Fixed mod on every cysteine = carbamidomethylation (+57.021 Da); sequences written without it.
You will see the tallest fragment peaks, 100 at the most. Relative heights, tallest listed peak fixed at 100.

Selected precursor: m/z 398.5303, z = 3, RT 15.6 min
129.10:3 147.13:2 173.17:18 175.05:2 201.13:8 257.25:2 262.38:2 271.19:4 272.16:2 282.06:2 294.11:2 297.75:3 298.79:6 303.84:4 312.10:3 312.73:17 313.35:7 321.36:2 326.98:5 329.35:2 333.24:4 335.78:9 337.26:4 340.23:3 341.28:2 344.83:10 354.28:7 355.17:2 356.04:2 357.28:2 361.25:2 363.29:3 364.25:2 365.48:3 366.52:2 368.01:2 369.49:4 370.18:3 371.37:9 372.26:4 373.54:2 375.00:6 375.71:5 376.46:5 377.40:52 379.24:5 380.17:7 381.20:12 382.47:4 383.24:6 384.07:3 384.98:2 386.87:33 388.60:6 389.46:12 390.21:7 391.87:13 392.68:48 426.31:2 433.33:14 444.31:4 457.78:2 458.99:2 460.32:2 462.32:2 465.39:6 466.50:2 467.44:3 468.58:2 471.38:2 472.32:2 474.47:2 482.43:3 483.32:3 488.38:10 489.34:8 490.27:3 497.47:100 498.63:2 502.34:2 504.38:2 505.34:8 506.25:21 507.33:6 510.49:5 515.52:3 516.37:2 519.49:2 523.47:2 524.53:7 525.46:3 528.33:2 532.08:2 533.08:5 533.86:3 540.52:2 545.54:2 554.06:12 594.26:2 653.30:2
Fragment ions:
* 506.25 = y4
* 653.30 = y5
* 497.47 = y8(2+)
* 554.06 = y9(2+)
* 201.13 = b2
* 444.31 = b4
* 344.83 = b6(2+)
* 335.78 = b6-H2O(2+)
* 173.17 = a2
* 488.38 = y8-H2O(2+) or y4-H2O
* 392.68 = prec-H2O(3+)
* 507.33 = y4+i
Assignment: SLRSPM(+15.99)MNNK
Conf.: 95%
Modified residues: oxidation on M6
Precursor neutral mass: 1192.569 Da
Order taken from the database: R3-S4, M7-K10

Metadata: Conditions of this sample: run type: standard; material: synthetic tryptic peptide pool. Mass spectrometer: Orbitrap Fusion ETD. Fragmentation method: CID. Fragments were measured at unit resolution, so match them within 0.5 m/z. No biological sample was used; the peptides were synthesised.